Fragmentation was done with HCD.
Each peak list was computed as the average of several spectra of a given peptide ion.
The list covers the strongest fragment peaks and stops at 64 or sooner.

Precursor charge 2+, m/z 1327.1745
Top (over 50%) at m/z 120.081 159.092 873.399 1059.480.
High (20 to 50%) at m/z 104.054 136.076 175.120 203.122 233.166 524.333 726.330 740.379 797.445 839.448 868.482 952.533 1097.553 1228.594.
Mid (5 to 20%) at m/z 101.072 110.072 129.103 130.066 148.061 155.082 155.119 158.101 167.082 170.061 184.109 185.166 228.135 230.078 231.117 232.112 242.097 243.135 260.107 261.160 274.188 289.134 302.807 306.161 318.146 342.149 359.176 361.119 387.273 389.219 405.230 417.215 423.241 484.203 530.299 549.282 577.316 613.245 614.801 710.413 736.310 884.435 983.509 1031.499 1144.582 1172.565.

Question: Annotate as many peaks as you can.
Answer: 101.072 = immonium Q, 104.054 = immonium M, 110.072 = immonium H, 120.081 = immonium F, 136.076 = immonium Y, 155.082 = int PG, 159.092 = immonium W, 175.120 = y1, 203.122 = int VM-CO, 228.135 = int VQ, 230.078 = int ND, 231.117 = int VM, 274.188 = y2, 318.146 = int PGY, 361.119 = int MND, 387.273 = y3, 405.230 = b3-H2O, 417.215 = int PGYV, 423.241 = b3, 524.333 = y4, 530.299 = int PGYVL, 577.316 = b5, 710.413 = y5, 740.379 = b6, 797.445 = y6, 839.448 = b7, 868.482 = y7, 884.435 = b15-H2O++, 952.533 = b8, 983.509 = y8, 1097.553 = y9, 1228.594 = y10

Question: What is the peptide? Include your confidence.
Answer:
- KFFPGYVLVQM[Oxidation]VMNDASWHLVR (99%)

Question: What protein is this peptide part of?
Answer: Transcription termination/antitermination protein NusG (nusG, P0AFG0), residues 63 to 84.

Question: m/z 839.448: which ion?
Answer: m/z 839.448 corresponds to b7, i.e. the first 7 residues (KFFPGYV), charge 1+.